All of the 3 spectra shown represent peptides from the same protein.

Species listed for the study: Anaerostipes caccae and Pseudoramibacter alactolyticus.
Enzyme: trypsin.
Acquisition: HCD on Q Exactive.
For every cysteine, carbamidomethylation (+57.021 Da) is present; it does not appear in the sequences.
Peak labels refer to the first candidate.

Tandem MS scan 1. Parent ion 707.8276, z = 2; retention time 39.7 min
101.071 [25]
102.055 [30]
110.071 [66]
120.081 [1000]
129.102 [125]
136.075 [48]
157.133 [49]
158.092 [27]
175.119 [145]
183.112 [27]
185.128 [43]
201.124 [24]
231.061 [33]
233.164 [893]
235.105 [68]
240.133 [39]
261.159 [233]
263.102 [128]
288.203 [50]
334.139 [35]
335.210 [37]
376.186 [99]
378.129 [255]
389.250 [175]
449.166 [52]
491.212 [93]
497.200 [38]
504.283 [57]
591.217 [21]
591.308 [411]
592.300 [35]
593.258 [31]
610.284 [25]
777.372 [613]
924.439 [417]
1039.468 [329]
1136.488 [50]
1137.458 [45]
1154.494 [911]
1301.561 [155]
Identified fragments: {"imm. F": 120.081, "y1-NH3": 158.092, "y1": 175.119, "internal DD": 231.061, "a2": 233.164, "internal FD-CO": 235.105, "b2": 261.159, "internal FD": 263.102, "y2": 288.203, "internal DFA": 334.139, "b3": 376.186, "internal FDD": 378.129, "y3": 389.250, "internal DDFA": 449.166, "b4": 491.212, "y5": 591.308, "y7": 777.372, "y8": 924.439, "y9": 1039.468, "y10-H2O": 1136.488, "y10-NH3": 1137.458, "y10": 1154.494, "y11": 1301.561}
Peptide call: LFDDFADSDTLR, firm, 99%

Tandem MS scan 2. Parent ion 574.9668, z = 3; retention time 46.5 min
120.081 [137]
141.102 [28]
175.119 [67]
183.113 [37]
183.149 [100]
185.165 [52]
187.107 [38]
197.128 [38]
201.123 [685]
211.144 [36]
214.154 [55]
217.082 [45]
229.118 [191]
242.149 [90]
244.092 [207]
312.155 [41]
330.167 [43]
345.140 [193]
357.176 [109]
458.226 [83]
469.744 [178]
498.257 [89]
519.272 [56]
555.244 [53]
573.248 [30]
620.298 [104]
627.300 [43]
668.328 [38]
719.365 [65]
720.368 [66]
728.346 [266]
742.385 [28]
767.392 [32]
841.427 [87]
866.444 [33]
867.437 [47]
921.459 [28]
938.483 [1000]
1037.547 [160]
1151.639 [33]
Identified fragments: {"y1": 175.119, "internal PI-CO": 183.149, "internal VP": 197.128, "a2": 201.123, "internal PI": 211.144, "internal QI-CO": 214.154, "internal TD": 217.082, "b2": 229.118, "internal QI": 242.149, "internal DQ": 244.092, "b3-H2O": 312.155, "b3": 330.167, "internal TDQ": 345.140, "internal DQI": 357.176, "internal LTDQ": 458.226, "y7++": 469.744, "y3": 498.257, "y8++": 519.272, "b5-H2O": 555.244, "b5": 573.248, "y4": 627.300, "b6-H2O": 668.328, "y5": 728.346, "b7-H2O": 767.392, "y6": 841.427, "y7-NH3": 921.459, "y7": 938.483, "y8": 1037.547}
Peptide call: DLTDQIVPITEHWR, firm, 99%

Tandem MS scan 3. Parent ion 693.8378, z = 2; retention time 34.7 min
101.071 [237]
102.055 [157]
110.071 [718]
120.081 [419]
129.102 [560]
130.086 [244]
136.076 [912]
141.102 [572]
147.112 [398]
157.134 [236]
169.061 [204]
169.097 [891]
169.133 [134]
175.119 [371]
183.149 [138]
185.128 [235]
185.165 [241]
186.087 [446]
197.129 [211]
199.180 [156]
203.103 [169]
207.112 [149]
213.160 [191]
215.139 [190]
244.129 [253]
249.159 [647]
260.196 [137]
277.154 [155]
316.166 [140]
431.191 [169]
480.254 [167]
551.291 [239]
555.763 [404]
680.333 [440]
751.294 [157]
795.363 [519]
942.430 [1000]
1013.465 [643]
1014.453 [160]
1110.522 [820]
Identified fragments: {"imm. E": 102.055, "imm. F": 120.081, "imm. Y": 136.076, "internal PA-CO": 141.102, "internal PA": 169.097, "y1": 175.119, "a2": 249.159, "b2": 277.154, "internal PAF": 316.166, "internal PAFD": 431.191, "y4": 480.254, "y5": 551.291, "y10++": 555.763, "y6": 680.333, "y7": 795.363, "y8": 942.430, "y9": 1013.465, "y10": 1110.522}
Peptide call: LYPAFDEAYAAR, firm, 99%

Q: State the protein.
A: pyridoxal kinase (HMP0721_1748, E6MIB3, Pseudoramibacter alactolyticus).

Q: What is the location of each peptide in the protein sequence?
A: DLTDQIVPITEHWR (53-66), LFDDFADSDTLR (92-103), LYPAFDEAYAAR (115-126).

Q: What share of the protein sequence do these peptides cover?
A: 14% coverage, from 38 of 279 residues.